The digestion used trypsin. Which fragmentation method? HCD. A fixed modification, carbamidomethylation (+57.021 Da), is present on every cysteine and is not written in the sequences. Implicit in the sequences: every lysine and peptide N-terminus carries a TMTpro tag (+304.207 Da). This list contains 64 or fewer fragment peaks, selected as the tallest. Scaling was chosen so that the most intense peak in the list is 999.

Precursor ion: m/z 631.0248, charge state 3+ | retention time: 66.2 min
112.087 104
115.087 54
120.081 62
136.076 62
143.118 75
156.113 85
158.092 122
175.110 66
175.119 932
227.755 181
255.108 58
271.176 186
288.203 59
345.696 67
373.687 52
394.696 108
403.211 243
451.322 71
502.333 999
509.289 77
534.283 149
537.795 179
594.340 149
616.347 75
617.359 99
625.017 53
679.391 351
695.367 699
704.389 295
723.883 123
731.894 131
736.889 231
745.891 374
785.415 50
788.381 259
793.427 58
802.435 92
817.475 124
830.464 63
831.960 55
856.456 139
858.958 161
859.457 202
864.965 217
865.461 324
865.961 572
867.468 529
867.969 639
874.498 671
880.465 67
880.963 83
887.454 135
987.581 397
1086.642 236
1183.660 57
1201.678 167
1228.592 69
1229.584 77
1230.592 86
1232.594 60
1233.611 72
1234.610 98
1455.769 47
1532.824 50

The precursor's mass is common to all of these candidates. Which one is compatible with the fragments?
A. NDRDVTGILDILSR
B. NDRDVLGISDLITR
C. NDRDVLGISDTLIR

Option C. Count the b and y ions that match: 8 for A, 17 for B and 20 for C.

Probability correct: 99%
Peak assignments: 502.333 y4, 175.119 y1, 695.367 b10++, 874.498 y8, 987.581 y9, 745.891 b11++, 679.391 y12++, 704.389 y6, 788.381 b4-NH3, 403.211 b4++, 1086.642 y10, 736.889 b11-H2O++, 271.176 y2-NH3, 537.795 b7++, 1201.678 y11, 534.283 b2, 594.340 b8++, 887.454 b5-NH3, 817.475 y7, 158.092 y1-NH3, 394.696 b4-NH3++, 112.087 immonium R-NH3, 617.359 y5, 802.435 b12++, 509.289 b6++, 345.696 b3++, 288.203 y2, 793.427 b12-H2O++, 1183.660 y11-H2O, 625.017 prec-H2O+++, 1455.769 y13-NH3